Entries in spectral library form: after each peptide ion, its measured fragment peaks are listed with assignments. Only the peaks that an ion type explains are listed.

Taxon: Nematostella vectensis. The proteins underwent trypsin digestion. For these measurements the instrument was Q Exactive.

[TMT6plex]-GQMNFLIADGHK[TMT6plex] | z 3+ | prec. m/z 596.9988
104.053	13	M immonium
110.071	40	H immonium
120.081	97	F immonium
167.092	5	int. GH-CO
185.128	3	int. IA
195.087	6	int. GH
230.169	48	cleaved tag
246.089	4	int. MN
376.274	61	y1
387.254	3	a2
415.249	28	b2
495.323	3	y2-H2O
513.333	47	y2
518.294	6	a3
546.288	19	b3
565.330	20	y8^2
570.354	60	y3
632.336	5	a4
660.331	100	b4
667.370	4	y4-H2O
685.380	31	y4
738.407	10	y5-H2O
756.417	48	y5
779.404	29	a5
807.399	21	b5
851.485	4	y6-H2O
869.500	20	y6
892.487	7	a6
903.457	3	b6-NH3
920.481	33	b6
982.587	3	y7
1033.567	5	b7
1219.627	3	b9
Estimated probability: 0.99

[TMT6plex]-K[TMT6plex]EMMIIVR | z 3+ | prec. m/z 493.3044
104.053	7	M immonium
112.087	10	R-NH3 immonium
157.107	2	y1-H2O
158.092	15	y1-NH3
175.118	100	y1
185.164	5	int. IV-CO
213.159	4	int. IV
230.169	28	cleaved tag
257.159	12	y2-NH3
274.186	5	y2
370.243	4	y3-NH3
387.269	7	y3
500.353	8	y4
559.430	16	a1
587.425	9	b1
631.393	10	y5
688.472	17	a2
716.467	28	b2
762.432	15	y6
819.512	9	a3
847.507	32	b3
891.474	11	y7
950.552	21	a4
978.547	98	b4
1063.635	28	a5
1091.630	92	b5
1176.719	7	a6
1204.714	39	b6
Estimated probability: 0.99

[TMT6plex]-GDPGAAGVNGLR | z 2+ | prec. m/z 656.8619
112.087	3	R-NH3 immonium
158.092	8	y1-NH3
172.071	2	int. NG
175.118	28	y1
230.169	16	cleaved tag
259.196	2	a1
271.175	2	y2-NH3
285.154	1	int. NGL
287.190	6	b1
328.196	3	y3-NH3
345.222	2	y3
354.176	1	int. PGAAG
402.216	76	b2
442.239	5	y4-NH3
453.243	2	int. PGAAGV
459.265	1	y4
556.290	3	b4
599.332	3	a5
615.354	2	y6
627.327	7	b5
670.369	1	a6
686.390	3	y7
698.363	6	b6
755.384	14	b7
757.427	2	y8
814.448	3	y9
826.456	3	a8
854.452	5	b8
894.474	6	y10-NH3
911.500	100	y10
968.495	3	b9
1025.516	10	b10
1138.602	1	b11
Estimated probability: 0.99